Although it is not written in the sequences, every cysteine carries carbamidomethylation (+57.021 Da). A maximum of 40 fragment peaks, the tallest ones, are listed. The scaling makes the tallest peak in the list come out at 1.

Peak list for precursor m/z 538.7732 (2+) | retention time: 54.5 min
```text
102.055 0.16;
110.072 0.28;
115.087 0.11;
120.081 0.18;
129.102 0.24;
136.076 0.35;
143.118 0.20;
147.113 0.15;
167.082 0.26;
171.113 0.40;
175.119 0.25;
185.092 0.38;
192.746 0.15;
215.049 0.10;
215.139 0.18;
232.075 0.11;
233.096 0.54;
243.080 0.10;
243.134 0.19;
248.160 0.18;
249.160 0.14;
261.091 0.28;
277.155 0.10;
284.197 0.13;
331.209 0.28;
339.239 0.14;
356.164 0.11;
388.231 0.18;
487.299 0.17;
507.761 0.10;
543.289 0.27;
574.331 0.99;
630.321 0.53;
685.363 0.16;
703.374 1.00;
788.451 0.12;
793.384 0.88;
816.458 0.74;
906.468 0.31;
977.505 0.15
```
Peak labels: 175.119 [y1 +R]; 388.231 [y3 +NV]; 487.299 [y4 +V]; 574.331 [y5 +S]; 703.374 [y6 +E]; 816.458 [y7 +L]; 261.091 [b2 +EM]; 685.363 [y6-H2O]; 243.080 [b2-H2O]; 356.164 [b3-H2O]; 102.055 [a1]; 233.096 [a2]; 215.139 [int(LE-CO)]; 243.134 [int(LE)]
Best match: EMLESVNVR
Match probability: 99%
Modifications: none
Precursor error: -1.3 ppm
Cleavages seen: 6 of 8
Order not fixed by the main ion series: E1-M2, N7-V8

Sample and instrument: Organism: Homo sapiens. Experimental condition: material: saliva; clinical group: healthy; fraction: 1. Digestion of the proteins employed trypsin. The method of fragmentation was HCD.